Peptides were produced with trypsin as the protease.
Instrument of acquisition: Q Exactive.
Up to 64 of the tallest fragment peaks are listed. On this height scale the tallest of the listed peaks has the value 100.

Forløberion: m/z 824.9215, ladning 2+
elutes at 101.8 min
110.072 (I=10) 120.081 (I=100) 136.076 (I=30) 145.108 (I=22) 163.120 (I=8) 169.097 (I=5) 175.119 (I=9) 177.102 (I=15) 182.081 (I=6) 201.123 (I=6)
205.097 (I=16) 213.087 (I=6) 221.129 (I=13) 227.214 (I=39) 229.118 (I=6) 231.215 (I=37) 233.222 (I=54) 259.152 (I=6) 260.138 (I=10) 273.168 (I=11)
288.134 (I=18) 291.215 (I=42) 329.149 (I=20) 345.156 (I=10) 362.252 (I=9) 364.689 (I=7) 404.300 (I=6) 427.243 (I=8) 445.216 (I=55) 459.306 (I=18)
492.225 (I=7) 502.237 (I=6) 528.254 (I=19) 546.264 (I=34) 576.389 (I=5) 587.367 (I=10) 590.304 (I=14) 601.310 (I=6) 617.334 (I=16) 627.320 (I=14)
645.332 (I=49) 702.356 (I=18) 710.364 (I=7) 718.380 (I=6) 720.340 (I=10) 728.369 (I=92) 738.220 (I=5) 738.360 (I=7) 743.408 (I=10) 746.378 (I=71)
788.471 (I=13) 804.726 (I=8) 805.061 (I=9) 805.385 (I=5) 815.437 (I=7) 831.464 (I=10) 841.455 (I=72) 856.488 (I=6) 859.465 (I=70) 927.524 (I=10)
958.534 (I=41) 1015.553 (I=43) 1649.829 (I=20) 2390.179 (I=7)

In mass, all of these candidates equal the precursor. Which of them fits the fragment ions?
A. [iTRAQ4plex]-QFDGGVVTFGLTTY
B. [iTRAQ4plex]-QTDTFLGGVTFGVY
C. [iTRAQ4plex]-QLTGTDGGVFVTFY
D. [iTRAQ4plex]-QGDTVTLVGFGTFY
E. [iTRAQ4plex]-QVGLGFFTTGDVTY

Answer D: [iTRAQ4plex]-QGDTVTLVGFGTFY.

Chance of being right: 99%
Fragment assignments:
imm F	120.081
b6-H2O+	728.369
b7-H2O+	841.455
b6+	746.378
b7+	859.465
b3+	445.216
b5+	645.332
b9+	1015.553
b8+	958.534
b4+	546.264
imm Y	136.076
cleaved tag	145.108
y2+	329.149
b4-H2O+	528.254
a5+	617.334
internal GF	205.097
internal GF-CO	177.102
b5-H2O+	627.320
b1+	273.168
a7+	831.464
a6+	718.380
internal TV	201.123
y1+	182.081